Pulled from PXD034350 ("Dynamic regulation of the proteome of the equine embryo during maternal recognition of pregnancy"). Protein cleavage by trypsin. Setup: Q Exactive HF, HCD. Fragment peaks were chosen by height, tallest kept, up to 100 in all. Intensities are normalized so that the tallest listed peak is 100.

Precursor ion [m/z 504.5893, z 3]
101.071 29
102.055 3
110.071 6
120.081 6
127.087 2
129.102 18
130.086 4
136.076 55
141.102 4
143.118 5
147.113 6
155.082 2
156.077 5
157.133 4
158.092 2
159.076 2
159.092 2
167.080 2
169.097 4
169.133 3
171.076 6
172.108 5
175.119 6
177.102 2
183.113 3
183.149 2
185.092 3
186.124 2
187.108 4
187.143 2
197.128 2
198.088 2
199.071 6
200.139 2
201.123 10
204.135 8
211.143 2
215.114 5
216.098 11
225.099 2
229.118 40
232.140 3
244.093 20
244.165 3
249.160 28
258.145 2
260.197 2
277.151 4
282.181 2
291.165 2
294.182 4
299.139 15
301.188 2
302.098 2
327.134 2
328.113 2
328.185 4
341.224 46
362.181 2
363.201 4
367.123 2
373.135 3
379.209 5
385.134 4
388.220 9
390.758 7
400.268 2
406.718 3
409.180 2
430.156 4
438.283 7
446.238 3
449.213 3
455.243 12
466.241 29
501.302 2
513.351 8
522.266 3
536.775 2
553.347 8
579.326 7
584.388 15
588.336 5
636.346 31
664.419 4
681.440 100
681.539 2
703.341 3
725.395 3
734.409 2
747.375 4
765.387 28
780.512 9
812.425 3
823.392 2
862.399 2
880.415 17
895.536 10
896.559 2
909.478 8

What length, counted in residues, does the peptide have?
The peptide is 13 residues long.

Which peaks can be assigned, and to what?
147.113 = y1 +K; 204.135 = y2 +G; 291.165 = y3 +S; 388.220 = y4 +P; 501.302 = y5 +L; 588.336 = y6 +S; 725.395 = y7 +H; 363.201 = y7 2+; 812.425 = y8 +S; 406.718 = y8 2+; 909.478 = y9 +P; 455.243 = y9 2+; 536.775 = y10 2+ +Y; 277.151 = b2 +YI; 129.102 = y1-H2O; 130.086 = y1-NH3; 186.124 = y2-H2O; 187.108 = y2-NH3; 446.238 = y9-H2O 2+; 249.160 = a2; 409.180 = int. PSHS; 522.266 = int. PSHSL; 110.071 = imm. H; 136.076 = imm. Y

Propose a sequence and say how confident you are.
1) YIYYPSHSLPSGK	confident
Probably mixed in: IDVPALRPK [z=2] - 229.118 = b2; 244.165 = y2; 328.185 = b3; 400.268 = y3; 513.351 = y4; 584.388 = y5; 681.440 = y6; 780.512 = y7; 895.536 = y8